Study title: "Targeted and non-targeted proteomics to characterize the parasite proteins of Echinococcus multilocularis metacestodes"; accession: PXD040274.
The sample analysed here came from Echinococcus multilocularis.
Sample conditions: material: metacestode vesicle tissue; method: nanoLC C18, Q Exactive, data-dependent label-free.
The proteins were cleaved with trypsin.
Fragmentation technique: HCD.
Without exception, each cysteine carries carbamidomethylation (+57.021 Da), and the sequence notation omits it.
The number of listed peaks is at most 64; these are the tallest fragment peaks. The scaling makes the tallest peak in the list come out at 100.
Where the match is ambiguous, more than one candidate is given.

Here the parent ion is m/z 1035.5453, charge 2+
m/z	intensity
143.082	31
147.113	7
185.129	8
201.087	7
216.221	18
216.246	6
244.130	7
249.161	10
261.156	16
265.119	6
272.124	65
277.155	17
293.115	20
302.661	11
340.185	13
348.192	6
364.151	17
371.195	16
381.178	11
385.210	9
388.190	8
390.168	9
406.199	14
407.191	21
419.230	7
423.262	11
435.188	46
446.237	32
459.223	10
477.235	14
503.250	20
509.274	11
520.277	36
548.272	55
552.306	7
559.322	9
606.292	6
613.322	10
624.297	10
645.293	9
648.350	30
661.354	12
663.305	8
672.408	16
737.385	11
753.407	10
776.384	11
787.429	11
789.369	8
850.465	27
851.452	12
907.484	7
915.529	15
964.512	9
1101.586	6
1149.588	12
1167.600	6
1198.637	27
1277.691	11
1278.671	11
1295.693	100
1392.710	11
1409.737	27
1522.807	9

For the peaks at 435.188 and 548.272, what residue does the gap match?
gap=113.084; residue=leucine or isoleucine (L/I); residue mass=113.084

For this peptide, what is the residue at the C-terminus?
The residue is lysine (K).

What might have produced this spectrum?
1) AAEYLINPPADKDLIGQNK, probability 99%

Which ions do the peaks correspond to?
b2+ = 143.082, y1+ = 147.113, int(AE) = 201.087, a3+ = 244.130, int(YL-CO) = 249.161, y2+ = 261.156, int(EY-CO) = 265.119, b3+ = 272.124, int(YL) = 277.155, int(EY) = 293.115, int(AEY) = 364.151, int(PPAD) = 381.178, int(EYL-H2O) = 388.190, int(EYL) = 406.199, a4+ = 407.191, b4+ = 435.188, y4+ = 446.237, int(AEYL) = 477.235, int(PPADK) = 509.274, a5+ = 520.277, b5+ = 548.272, y5+ = 559.322, int(PPADKD) = 624.297, y12++ = 648.350, b6+ = 661.354, y6+ = 672.408, y14-NH3++ = 753.407, y7+ = 787.429, y8+ = 915.529, y17++ = 964.512, y10+ = 1101.586, y11+ = 1198.637, y12-H2O+ = 1277.691, y12-NH3+ = 1278.671, y12+ = 1295.693, y13-NH3+ = 1392.710, y13+ = 1409.737, y14+ = 1522.807

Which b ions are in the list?
b2, b3, b4, b5 and b6.

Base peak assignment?
The ion at m/z 1295.693 is y12+, corresponding to the last 12 residues (PPADKDLIGQNK), charge 1+.

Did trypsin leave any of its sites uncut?
n = 1; after K12.

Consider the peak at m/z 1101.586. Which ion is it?
The m/z 1101.586 peak is y10+, meaning the last 10 residues (ADKDLIGQNK), charge 1+.